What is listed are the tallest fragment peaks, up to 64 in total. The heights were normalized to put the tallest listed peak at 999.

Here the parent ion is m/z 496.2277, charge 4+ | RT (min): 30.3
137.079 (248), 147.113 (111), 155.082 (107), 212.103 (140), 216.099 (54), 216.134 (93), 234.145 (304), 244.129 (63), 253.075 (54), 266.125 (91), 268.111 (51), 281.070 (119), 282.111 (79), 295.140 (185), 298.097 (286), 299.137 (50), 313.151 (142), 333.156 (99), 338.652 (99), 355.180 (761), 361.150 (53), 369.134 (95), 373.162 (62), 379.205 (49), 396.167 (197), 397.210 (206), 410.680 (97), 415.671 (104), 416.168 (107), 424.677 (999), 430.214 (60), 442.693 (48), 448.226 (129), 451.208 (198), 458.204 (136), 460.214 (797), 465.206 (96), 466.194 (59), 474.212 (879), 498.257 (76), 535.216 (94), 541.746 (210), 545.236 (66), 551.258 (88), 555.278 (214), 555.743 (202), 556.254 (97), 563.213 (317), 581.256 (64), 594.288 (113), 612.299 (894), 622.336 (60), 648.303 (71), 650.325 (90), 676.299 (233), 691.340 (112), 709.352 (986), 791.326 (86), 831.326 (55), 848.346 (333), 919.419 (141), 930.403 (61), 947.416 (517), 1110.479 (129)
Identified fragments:
147.113 y1 +K
234.145 y2 +S
397.210 y3 +Y
498.257 y4 +T
555.278 y5 +G
612.299 y6 +G
709.352 y7 +P
355.180 y7++
298.097 b2 +C[+57.0215]H
369.134 b3 +A
563.213 b5 +GH
282.111 b5++
676.299 b6 +L
338.652 b6++
791.326 b7 +N[+0.9840]
396.167 b7++
848.346 b8 +G
424.677 b8++
947.416 b9 +V
474.212 b9++
1110.479 b10 +Y
555.743 b10++
216.134 y2-H2O
594.288 y6-H2O
691.340 y7-H2O
831.326 b8-NH3
415.671 b8-H2O++
416.168 b8-NH3++
465.206 b9-H2O++
535.216 a5
648.303 a6
919.419 a9
155.082 int(PG)
212.103 int(PGG)
216.099 int(GGT)
266.125 int(HAG)
313.151 int(PGGT)
Match: C[+57.0215]HAGHLN[+0.9840]GVYYPGGTYSK
Match probability: 99%
Formula: C88H124N24O27S
Error: +1.4 ppm
Protein match: Fibrinogen gamma chain (FGG, A0A8D1JIK3)
Position in protein: 366-383
Protein's organism: Sus scrofa
Residues the ladder does not order: C1-H2, G4-H5

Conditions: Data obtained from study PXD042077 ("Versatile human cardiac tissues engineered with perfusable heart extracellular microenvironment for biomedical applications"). The origin of the sample is Sus scrofa domesticus. Experimental condition: material: decellularized heart extracellular matrix hydrogel. Enzyme used for proteolysis: trypsin. Instrument and fragmentation method: Q Exactive HF, HCD.